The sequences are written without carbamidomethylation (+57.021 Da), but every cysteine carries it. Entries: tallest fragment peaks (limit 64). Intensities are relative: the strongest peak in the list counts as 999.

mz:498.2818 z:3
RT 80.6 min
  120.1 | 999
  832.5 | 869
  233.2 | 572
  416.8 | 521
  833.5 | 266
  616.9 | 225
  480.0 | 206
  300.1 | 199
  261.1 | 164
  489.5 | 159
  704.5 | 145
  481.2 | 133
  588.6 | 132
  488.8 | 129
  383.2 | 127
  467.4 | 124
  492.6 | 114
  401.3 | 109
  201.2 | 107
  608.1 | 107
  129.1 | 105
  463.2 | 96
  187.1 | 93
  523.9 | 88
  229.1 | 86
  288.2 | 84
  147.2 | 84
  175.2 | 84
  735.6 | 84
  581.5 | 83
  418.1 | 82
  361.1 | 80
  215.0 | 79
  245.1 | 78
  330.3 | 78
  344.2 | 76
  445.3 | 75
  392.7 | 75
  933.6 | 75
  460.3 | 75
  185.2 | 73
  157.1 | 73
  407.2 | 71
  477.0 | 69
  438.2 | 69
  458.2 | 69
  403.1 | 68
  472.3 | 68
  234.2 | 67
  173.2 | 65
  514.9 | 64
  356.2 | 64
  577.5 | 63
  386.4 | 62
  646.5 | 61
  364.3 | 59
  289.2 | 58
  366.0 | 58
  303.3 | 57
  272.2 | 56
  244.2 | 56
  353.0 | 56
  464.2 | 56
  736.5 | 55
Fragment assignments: 147.2 y1; 303.3 y2; 489.5 y3; 588.6 y4; 735.6 y5; 832.5 y6; 416.8 y6++; 933.6 y7; 467.4 y7++; 523.9 y8++; 581.5 y9++; 616.9 y10++; 261.1 b2; 129.1 y1-H2O; 472.3 y3-NH3; 608.1 y10-H2O++; 233.2 a2; 492.6 precursor-H2O+++; 120.1 immonium F; 833.5 y6 13C
Best hit: FLADLTPFVWRK
Estimated confidence: 99%
Mods: none; Monoisotopic mass: 1491.8238 Da; Error: -0.2 ppm; Intensity explained: 57%; Bond coverage: 10 of 11

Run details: The sample is from Methylorubrum extorquens PA1. Recorded for this sample: strain: PA1; material: bacterial cells; setting: in planta (Arabidopsis thaliana phyllosphere). The proteins were cleaved with trypsin. Spectra were recorded on Orbitrap Fusion using HCD fragmentation. Fragment masses are of low resolution, good to about 0.5 m/z.